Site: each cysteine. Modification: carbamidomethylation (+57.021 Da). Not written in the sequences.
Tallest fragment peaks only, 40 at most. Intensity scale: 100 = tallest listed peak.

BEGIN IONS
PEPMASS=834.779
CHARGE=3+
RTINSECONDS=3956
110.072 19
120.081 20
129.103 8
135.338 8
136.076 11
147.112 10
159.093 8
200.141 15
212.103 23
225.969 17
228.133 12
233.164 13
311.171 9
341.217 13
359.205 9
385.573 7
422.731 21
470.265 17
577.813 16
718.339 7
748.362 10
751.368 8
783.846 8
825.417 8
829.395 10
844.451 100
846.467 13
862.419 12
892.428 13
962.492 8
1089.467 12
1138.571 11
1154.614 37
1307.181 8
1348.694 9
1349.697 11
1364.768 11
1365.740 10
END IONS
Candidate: NLLEIGGPENTPLPNVPSTSLPSR
Estimated confidence: very likely, 90%
PTMs: none | Calculated monoisotopic mass: 2501.3126 Da | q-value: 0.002 | Observed mass: 2501.315 Da | Residues the ladder does not order: N1-L2, I5-T11, P12-L13, P14-V16, P17-L21, P22-R24
Matched peaks:
  200.141 a2
  212.103 internal PN
  228.133 b2
  311.171 internal PNV
  341.217 b3
  359.205 y3
  422.731 y8^2
  470.265 b4
  577.813 y11^2
  844.451 y8
  1138.571 b11
  1154.614 y11
  1348.694 b13
  1349.697 b13 M+1
  1364.768 y13

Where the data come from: In terms of species, the sample is from Scophthalmus maximus. Conditions of this sample: material: liver lipid droplets; time: 48 hours post-injection; treatment: PBS injection (control). Peptides were generated by digestion with trypsin. The spectra come from Q Exactive HF, and fragmentation was by HCD.